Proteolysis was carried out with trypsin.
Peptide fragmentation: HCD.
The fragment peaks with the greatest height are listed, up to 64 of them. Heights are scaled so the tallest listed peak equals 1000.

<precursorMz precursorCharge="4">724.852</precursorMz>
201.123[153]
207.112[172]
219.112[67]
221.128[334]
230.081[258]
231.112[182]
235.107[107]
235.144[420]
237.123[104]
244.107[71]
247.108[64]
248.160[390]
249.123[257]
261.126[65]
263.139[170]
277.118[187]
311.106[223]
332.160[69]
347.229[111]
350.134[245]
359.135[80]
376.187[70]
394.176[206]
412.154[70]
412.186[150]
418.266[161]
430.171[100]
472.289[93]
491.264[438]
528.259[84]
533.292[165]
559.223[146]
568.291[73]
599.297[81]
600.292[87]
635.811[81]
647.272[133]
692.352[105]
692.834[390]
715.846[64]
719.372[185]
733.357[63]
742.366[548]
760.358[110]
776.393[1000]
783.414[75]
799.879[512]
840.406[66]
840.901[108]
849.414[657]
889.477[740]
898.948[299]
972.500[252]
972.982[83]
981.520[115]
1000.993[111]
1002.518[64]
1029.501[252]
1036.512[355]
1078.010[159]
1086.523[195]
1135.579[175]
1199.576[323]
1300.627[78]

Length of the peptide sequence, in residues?
It contains 26 residues.

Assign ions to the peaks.
y4 472.289
y8 981.520
y8^2 491.264
y11^2 635.811
y12^2 692.834
y13^2 742.366
y14^2 799.879
y15^2 849.414
y16^2 898.948
y18^2 1000.993
y19^2 1029.501
y20^2 1086.523
b2 263.139
b11 1199.576
y13-H2O^2 733.357
y15-H2O^2 840.406
y15-NH3^2 840.901
y20-NH3^2 1078.010
b3-H2O 332.160
a2 235.144
VT internal 201.123
SF-CO internal 207.112
SF internal 235.107
SFD internal 350.134
FDI internal 376.187

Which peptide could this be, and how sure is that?
VYSFDINGGFVVDVNSSDHESRPVTR (confident)
Probably co-isolated: FTYM(ox)LGWDAVTK, charge 2, m/z 724.35; its peaks: y2 248.160, b2 249.123, y3 347.229, b3 412.186, y4 418.266, y5 533.292, b4 559.223, y6 719.372, y7 776.393, y8 889.477, y9 1036.512, y11 1300.627